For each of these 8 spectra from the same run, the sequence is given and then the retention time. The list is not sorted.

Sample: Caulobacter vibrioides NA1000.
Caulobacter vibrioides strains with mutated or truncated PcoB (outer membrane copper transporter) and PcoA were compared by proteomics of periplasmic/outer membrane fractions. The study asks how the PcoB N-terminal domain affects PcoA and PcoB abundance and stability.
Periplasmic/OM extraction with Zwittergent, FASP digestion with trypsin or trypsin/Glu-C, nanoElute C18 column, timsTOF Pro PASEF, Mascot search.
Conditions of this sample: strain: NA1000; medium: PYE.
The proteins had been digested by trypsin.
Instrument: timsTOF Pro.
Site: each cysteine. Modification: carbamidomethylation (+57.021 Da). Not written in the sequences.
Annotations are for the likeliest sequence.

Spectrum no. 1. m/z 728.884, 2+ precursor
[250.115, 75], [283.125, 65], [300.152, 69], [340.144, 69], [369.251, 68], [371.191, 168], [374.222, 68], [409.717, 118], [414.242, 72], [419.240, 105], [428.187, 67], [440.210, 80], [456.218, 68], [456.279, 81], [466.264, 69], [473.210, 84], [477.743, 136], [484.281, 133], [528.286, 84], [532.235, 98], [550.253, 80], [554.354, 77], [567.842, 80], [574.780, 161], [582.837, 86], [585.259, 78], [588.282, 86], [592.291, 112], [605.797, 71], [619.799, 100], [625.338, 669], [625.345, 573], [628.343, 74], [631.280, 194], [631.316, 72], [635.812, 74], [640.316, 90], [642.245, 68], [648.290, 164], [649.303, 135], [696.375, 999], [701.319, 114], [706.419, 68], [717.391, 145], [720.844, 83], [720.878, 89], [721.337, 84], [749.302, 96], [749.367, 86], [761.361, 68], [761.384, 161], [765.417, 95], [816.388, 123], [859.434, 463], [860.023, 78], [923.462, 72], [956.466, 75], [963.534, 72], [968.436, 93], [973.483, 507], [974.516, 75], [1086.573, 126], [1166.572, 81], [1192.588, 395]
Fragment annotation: 414.242 y4, 528.286 y5 +N, 625.338 y6 +P, 696.375 y7 +A, 859.434 y8 +Y, 973.483 y9 +N, 1086.573 y10 +L, 371.191 b4, 484.281 b5 +L, 761.384 b7 +NY, 956.466 y9-NH3, 592.291 y11-H2O²⁺, 466.264 b5-H2O, 456.279 a5, 300.152 internal-IAD
Candidate peptides:
  AIADLNYAPNPAAR, probability 99%
RT (min): 29.6

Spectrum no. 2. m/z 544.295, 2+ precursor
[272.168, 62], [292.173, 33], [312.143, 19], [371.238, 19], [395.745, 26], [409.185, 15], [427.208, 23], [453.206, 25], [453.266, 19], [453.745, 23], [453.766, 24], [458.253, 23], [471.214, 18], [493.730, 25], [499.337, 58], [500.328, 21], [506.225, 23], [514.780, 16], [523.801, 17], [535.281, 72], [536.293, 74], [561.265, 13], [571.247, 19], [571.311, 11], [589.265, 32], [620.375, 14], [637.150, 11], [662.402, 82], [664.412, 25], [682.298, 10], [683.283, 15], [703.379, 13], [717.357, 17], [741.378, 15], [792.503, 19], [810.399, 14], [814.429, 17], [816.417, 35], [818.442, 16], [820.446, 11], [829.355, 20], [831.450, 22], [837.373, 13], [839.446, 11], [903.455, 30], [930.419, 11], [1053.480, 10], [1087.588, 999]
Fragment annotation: 272.168 y2 +PR, 371.238 y3 +V, 499.337 y4 +K, 662.402 y5 +Y, 395.745 y6²⁺ +K, 453.266 y7²⁺ +D, 589.265 b5, 717.357 b6 +K, 816.417 b7 +V, 571.247 b5-H2O, 561.265 a5, 1087.588 precursor
Candidate peptides:
  [Gln->pyro-Glu]-QADKYKVPR, probability 99%
RT (min): 17.6

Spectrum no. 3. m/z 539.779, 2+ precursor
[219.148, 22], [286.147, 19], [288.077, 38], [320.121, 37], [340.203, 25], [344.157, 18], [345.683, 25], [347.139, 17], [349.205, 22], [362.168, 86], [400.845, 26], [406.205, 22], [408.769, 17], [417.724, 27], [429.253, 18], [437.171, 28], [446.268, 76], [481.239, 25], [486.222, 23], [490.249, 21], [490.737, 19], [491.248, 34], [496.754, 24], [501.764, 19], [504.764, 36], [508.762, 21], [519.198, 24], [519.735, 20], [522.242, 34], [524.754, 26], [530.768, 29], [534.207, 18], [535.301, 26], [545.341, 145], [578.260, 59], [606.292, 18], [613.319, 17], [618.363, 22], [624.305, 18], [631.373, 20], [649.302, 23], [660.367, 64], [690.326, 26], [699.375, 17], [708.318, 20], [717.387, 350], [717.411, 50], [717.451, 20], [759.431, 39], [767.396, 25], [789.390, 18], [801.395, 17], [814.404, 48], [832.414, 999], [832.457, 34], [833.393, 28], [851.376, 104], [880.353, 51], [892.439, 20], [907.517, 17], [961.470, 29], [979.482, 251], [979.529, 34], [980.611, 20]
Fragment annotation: 446.268 y4, 545.341 y5 +V, 660.367 y6 +D, 717.387 y7 +G, 832.414 y8 +D, 979.482 y9 +F, 490.249 y9²⁺, 362.168 b3 +VFD, 833.393 b8, 429.253 y4-NH3, 699.375 y7-H2O, 814.404 y8-H2O, 961.470 y9-H2O, 481.239 y9-H2O²⁺, 344.157 b3-H2O, 219.148 a2, 530.768 precursor-H2O²⁺, 320.121 internal-FDG
Candidate peptides:
  VFDGDVVTAR, probability 99%
RT (min): 25.2

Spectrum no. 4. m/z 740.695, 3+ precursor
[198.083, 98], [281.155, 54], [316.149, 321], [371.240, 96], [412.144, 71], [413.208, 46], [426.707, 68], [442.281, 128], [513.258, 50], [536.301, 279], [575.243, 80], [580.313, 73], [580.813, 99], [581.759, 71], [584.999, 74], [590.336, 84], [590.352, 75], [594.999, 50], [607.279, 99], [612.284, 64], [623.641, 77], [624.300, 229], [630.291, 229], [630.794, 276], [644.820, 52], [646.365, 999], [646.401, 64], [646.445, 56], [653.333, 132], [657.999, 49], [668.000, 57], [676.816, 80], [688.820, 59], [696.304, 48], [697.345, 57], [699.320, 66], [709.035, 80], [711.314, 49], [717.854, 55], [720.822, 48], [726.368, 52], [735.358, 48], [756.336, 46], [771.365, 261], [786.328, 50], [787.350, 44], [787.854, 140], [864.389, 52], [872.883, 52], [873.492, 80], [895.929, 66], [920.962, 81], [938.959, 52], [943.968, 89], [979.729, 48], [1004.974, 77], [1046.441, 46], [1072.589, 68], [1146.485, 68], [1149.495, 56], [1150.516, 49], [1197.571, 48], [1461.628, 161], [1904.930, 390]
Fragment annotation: 371.240 y3 +PVR, 442.281 y4 +A, 646.365 y6 +GF, 873.492 y8 +NI, 536.301 y10²⁺ +PT, 653.333 y12²⁺ +M[Oxidation]S, 1904.930 y18, 316.149 b3 +SVE, 413.208 b4 +P, 624.300 b6 +PN, 771.365 b7 +F, 1149.495 b11, 1461.628 b14 +PTN, 644.820 y12-NH3²⁺, 895.929 y17-NH3²⁺, 943.968 y18-H2O²⁺, 607.279 b6-NH3
Candidate peptides:
  SVEPPNFGSM[Oxidation]SPTNIGFAPVR, probability 99%
RT (min): 43.2

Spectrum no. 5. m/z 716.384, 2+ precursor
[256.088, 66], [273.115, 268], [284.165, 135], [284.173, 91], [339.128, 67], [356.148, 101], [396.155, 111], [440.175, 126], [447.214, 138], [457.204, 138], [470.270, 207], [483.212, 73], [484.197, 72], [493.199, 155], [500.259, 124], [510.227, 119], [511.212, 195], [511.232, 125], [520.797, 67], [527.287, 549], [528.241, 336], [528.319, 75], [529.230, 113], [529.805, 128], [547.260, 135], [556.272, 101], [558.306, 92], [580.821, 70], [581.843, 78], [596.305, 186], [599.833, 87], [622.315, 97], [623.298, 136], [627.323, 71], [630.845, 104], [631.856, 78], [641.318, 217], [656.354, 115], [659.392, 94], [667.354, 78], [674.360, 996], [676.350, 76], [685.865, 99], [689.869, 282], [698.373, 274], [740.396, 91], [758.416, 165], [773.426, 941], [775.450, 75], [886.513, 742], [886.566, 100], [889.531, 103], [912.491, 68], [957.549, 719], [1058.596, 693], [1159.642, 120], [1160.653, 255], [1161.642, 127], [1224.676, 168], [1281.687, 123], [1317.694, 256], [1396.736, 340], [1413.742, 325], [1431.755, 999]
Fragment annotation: 284.173 y2 +HK, 470.270 y4 +SV, 527.287 y5 +G, 674.360 y6 +F, 773.426 y7 +V, 886.513 y8 +L, 957.549 y9 +A, 1058.596 y10 +T, 529.805 y10²⁺, 1159.642 y11 +T, 630.845 y12²⁺ +T, 1317.694 y13 +G, 273.115 b3 +NGT, 758.416 b8, 656.354 y6-H2O, 520.797 y10-H2O²⁺, 256.088 b3-NH3, 457.204 b5-H2O, 528.241 b6-H2O, 529.230 b6-NH3, 641.318 b7-H2O, 740.396 b8-H2O, 1431.755 precursor
Candidate peptides:
  NGTTTALVFGSVHK, probability 99%
RT (min): 28.8

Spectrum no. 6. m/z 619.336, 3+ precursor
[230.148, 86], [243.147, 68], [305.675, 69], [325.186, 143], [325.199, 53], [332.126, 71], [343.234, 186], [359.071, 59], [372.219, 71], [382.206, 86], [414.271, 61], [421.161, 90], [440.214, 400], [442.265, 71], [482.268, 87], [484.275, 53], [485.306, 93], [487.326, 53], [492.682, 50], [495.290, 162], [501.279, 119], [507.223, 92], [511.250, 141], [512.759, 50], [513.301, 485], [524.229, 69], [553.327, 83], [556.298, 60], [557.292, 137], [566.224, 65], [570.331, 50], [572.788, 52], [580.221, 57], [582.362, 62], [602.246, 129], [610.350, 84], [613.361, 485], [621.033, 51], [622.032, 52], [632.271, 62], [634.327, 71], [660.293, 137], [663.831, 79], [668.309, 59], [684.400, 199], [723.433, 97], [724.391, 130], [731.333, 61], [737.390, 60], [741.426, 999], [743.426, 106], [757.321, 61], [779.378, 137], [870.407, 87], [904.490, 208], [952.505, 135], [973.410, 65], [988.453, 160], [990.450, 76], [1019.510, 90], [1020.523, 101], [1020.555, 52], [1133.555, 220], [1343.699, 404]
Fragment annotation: 372.219 y3 +QPK, 613.361 y5 +IQ, 684.400 y6 +A, 741.426 y7 +G, 904.490 y8 +Y, 1019.510 y9 +D, 1133.555 y10 +N, 1343.699 y12 +PI, 442.265 b5, 513.301 b6 +A, 610.350 b7 +P, 723.433 b8 +I, 952.505 b10 +ND, 482.268 y4-H2O, 724.391 y7-NH3, 663.831 y12-NH3²⁺, 495.290 b6-H2O, 414.271 a5, 485.306 a6, 582.362 a7, 325.186 internal-PIN, 440.214 internal-PIND, 660.293 internal-PINDYG
Candidate peptides:
  LTGVAAPINDYGAIQQPK, probability 99%
RT (min): 34.0

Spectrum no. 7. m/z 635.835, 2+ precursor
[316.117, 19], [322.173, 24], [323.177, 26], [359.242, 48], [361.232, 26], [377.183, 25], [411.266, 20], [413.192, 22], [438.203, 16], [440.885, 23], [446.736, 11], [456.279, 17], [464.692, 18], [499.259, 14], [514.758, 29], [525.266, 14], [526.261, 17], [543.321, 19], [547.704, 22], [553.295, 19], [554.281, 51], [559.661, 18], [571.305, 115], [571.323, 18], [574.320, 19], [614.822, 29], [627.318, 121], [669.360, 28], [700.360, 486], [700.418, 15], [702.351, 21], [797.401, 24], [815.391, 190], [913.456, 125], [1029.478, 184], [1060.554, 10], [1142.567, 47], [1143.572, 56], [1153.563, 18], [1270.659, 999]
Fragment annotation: 359.242 y3 +ALR, 700.360 y6 +PED, 815.391 y7 +D, 1029.478 y9 +DV, 1142.567 y10 +L, 456.279 b4, 571.305 b5 +D, 797.401 b7 +PE, 553.295 b5-H2O, 554.281 b5-NH3, 627.318 precursor-NH3²⁺, 1270.659 precursor, 1143.572 y10+i
Candidate peptides:
  KLDVDPEDALR, probability 99%
RT (min): 29.0

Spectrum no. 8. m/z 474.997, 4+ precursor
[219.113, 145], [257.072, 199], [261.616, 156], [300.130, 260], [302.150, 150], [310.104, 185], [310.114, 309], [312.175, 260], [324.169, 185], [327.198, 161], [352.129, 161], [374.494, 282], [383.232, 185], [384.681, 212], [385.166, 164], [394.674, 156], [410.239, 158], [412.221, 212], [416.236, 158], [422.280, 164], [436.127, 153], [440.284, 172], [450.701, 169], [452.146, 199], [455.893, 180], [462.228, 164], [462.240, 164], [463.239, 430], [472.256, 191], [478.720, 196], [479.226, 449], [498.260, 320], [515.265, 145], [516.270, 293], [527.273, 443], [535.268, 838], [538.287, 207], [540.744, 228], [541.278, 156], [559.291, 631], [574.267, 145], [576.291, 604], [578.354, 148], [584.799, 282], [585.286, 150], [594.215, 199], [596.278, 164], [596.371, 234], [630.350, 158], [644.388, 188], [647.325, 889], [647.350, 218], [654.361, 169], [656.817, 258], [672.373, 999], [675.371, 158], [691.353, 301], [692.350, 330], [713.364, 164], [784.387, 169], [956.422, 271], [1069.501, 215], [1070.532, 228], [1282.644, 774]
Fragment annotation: 312.175 y2 +HR, 576.291 y4 +TY, 647.325 y5 +A, 324.169 y5²⁺, 784.387 y6 +H, 956.422 y8 +GD, 478.720 y8²⁺, 1069.501 y9 +I, 535.268 y9²⁺, 584.799 y10²⁺ +V, 1282.644 y11 +N, 691.353 y12²⁺ +V, 219.113 b2 +AF, 302.150 b3-H2O, 310.114 internal-GDH, 410.239 internal-PVVN
Candidate peptides:
  AFTPVVNVIGDHATYHR, probability 99%
RT (min): 33.6